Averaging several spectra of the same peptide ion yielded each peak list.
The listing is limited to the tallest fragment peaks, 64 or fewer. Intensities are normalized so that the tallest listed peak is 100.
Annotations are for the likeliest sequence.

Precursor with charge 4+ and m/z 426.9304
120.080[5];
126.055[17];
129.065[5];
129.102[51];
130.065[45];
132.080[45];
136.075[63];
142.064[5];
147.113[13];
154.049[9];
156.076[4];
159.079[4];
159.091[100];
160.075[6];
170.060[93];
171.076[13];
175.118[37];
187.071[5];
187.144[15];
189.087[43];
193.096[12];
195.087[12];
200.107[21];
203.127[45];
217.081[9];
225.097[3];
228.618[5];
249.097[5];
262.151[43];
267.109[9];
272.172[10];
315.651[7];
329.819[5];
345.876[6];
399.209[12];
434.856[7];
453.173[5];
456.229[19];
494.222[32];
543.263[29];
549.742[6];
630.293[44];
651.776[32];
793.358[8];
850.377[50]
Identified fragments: 159.091 is immonium W, 136.075 is immonium Y, 850.377 is y8, 630.293 is y6, 262.151 is y2, 189.087 is int(SE-CO), 175.118 is y1, 651.776 is y12++, 494.222 is y9++, 543.263 is y5, 200.107 is y3++, 456.229 is y4, 195.087 is int(HG), 399.209 is y3, 217.081 is int(SE), 267.109 is int(EH), 793.358 is y7, 434.856 is y12+++, 315.651 is y6++, 549.742 is y10-H2O++, 249.097 is int(EH-H2O), 453.173 is int(GEEH), 228.618 is y4++, 329.819 is y9+++, 187.071 is int(EG), 159.079 is int(EG-CO), 225.097 is int(HS)
Best match: WSEGEEHGYSSGHSR
Estimated probability: 0.99
Monoisotopic mass: 1703.6924 Da | Cleavages seen: 10 of 14 | Protein's organism: Homo sapiens | Residues whose order the peaks leave open: W1-E3, G4-E6

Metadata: Sample: Homo sapiens. Precursor fragmentation: HCD.